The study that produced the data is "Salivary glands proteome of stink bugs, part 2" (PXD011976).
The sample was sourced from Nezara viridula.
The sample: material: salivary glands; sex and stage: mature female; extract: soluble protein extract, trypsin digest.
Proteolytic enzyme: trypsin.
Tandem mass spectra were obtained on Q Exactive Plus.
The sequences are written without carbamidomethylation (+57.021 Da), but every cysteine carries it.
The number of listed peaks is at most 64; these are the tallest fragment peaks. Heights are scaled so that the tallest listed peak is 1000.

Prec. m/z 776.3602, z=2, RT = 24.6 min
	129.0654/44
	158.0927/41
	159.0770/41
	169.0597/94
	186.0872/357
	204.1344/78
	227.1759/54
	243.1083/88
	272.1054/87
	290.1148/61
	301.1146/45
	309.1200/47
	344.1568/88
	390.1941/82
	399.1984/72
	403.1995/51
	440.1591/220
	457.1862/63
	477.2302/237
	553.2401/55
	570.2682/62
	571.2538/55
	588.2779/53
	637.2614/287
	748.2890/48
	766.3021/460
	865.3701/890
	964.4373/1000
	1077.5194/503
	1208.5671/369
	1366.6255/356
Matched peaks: {"y2": 204.1344, "y4": 390.1941, "y5": 477.2302, "y6": 637.2614, "y7": 766.3021, "y8": 865.3701, "y9": 964.4373, "y10": 1077.5194, "y11": 1208.5671, "y13": 1366.6255, "b2": 186.0872, "b3": 243.1083, "b4": 344.1568, "b6": 588.2779, "y7-H2O": 748.2890, "b2-NH3": 169.0597, "b5-H2O": 457.1862, "b6-H2O": 570.2682, "b6-NH3": 571.2538, "a2": 158.0927, "internal GT": 159.0770, "internal GTM-H2O": 272.1054, "internal GTM": 290.1148, "internal GTML": 403.1995}
Candidate peptides:
1. GQGTMLVVECSGEGK | secure
Modifications: only the fixed ones
Elemental formula: C62H106N18O24S2
Mass error: -0.7 ppm
Share of listed intensity explained: 91%
Protein: Thioredoxin domain-containing protein (NEZAVI_LOCUS10887, A0A9P0HHR0)
Residues: 75-89
Species: Nezara viridula